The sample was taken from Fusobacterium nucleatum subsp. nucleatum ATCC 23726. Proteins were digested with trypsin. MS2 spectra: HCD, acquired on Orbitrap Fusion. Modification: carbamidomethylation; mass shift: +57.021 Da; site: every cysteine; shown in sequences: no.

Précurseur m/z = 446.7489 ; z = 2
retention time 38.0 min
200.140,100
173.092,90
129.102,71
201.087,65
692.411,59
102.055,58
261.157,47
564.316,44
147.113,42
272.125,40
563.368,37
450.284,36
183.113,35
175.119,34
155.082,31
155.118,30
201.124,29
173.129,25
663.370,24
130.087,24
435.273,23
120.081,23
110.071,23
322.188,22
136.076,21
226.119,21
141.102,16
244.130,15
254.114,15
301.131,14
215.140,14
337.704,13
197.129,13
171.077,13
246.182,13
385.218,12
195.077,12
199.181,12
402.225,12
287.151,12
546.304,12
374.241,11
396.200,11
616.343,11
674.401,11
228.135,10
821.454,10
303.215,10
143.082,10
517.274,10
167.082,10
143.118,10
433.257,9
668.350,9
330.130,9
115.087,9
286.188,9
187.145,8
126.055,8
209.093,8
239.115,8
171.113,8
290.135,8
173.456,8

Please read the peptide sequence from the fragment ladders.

The precursor m/z of 446.7489 at charge 2+ translates to a neutral mass of 891.483 Da.

For the y series, read from the C-terminus and start from water plus a proton (19.018):
y1 147.113: +128.095 = K
y2 303.215: +156.102 = R
y3 450.284: +147.069 = F
y4 563.368: +113.084 = L/I
y5 692.411: +129.043 = E
y6 821.454: +129.043 = E
Last y ion to whole peptide (MH+): 71.04 = A

The b ladder begins at 1.007 (a proton) and is read from the N-terminus:
b2 201.087: +200.080 = a mass that would fit A + E
b3 330.130: +129.043 = E

The match is AEEIFRK (calculated mass 891.481 Da). The mass differences alone cannot distinguish L from I.

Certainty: 0.99
Identified fragments: 173.092: a2, 129.102: y1-H2O, 201.087: b2, 692.411: y5, 102.055: imm. E, 147.113: y1, 563.368: y4, 450.284: y3, 130.087: y1-NH3, 120.081: imm. F, 337.704: y5-H2O^2, 402.225: y6-H2O^2, 546.304: int(EIFR), 674.401: y5-H2O, 821.454: y6, 303.215: y2, 433.257: y3-NH3, 330.130: b3, 286.188: y2-NH3